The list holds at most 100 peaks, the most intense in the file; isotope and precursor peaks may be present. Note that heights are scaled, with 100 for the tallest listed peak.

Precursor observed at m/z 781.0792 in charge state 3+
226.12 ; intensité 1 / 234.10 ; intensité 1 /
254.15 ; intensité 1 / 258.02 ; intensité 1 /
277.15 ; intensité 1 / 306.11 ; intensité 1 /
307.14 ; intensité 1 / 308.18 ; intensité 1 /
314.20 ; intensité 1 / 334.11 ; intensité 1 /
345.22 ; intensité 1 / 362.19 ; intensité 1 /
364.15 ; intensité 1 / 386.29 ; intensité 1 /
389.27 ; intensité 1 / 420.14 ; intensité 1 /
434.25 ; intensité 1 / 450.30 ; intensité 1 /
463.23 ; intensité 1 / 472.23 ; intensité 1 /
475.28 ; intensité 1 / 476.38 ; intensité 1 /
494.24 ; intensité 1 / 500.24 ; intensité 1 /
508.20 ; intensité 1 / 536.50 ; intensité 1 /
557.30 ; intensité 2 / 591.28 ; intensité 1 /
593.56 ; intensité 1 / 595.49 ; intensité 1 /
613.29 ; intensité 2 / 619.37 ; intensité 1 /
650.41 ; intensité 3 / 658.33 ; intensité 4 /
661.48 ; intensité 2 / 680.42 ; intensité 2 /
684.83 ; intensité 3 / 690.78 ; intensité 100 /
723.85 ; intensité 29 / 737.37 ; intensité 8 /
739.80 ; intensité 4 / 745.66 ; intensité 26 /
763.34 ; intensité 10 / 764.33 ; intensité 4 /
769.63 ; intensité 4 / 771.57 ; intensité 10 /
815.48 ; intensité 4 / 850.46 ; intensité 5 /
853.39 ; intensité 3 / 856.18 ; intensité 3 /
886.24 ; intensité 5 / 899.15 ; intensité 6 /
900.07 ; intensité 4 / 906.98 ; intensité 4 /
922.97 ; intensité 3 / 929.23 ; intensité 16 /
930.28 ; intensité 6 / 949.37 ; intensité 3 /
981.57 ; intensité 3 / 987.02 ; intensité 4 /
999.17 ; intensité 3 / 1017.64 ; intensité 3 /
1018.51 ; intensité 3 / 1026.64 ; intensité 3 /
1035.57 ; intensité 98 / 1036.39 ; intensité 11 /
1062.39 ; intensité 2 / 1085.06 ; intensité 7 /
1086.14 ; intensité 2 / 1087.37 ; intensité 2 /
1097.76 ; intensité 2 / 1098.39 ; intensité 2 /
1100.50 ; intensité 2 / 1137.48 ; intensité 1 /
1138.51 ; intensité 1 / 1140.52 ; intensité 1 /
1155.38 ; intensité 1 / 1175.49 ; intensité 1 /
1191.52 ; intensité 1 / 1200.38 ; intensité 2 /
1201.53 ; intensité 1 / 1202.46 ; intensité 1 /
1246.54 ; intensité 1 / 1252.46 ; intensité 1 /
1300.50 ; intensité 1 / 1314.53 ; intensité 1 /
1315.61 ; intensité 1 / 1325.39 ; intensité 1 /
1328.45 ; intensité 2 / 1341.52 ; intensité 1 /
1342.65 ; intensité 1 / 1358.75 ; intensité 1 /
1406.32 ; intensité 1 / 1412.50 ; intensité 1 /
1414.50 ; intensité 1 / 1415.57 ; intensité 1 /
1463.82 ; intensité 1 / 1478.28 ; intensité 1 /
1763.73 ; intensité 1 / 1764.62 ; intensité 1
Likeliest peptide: ATVPC[Carbamidomethyl]LAEK[Carbamidomethyl]LTSELITHIC[Carbamidomethyl]K 0.40; or ATVPC[Carbamidomethyl]LAE[Carbamidomethyl]KLTSELITHIC[Carbamidomethyl]K 0.35; or another sequence or form 0.25
Measured neutral mass: 2340.216 Da
Annotation (best match): 690.78 is y17(3+) | 1035.57 is y17(2+) | 723.85 is y18(3+) | 771.57 is y6 | 1085.06 is y18(2+) | 850.46 is y14(2+) | 658.33 is y5 | 906.98 is y15(2+) | 987.02 is y16(2+) | 1026.64 is y17-H2O(2+) | 1018.51 is b18(2+) | 557.30 is y4

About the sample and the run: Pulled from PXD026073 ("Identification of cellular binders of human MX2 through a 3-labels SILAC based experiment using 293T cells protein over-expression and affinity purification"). This one is from Homo sapiens. Conditions of this sample: strain: 293T; material: cell lysate; extract: streptavidin affinity purification. Cleaved with trypsin. These spectra were measured on LTQ Orbitrap Velos. MS2 resolution: low (0.5 m/z tolerance).